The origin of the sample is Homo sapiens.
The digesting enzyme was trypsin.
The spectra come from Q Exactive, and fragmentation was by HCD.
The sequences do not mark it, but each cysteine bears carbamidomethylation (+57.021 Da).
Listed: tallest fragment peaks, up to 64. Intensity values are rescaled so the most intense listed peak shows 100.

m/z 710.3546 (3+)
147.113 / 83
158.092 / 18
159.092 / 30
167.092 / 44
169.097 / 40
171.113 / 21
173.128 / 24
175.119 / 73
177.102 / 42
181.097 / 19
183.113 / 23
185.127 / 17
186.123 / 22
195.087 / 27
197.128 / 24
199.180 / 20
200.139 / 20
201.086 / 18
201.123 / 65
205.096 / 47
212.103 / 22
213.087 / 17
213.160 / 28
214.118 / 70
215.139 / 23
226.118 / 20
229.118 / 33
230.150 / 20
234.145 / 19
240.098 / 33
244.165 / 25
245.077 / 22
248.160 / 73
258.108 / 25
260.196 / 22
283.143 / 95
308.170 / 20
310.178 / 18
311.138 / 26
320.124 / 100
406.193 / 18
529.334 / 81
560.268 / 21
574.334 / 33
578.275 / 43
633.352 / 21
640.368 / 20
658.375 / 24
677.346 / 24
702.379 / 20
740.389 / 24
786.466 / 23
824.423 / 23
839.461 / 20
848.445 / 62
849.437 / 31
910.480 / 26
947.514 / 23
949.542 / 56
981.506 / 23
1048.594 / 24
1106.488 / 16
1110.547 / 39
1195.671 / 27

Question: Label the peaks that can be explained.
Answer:
147.113,y1 +K
248.160,y2 +T
529.334,y5 +PAI
658.375,y6 +E
786.466,y7 +K
949.542,y8 +Y
1048.594,y9 +V
1195.671,y10 +F
205.096,b2 +FG
320.124,b3 +D
230.150,y2-H2O
640.368,y6-H2O
177.102,a2

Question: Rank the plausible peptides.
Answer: FGDLDEQEFVYKEPAITK
Estimated probability: 99%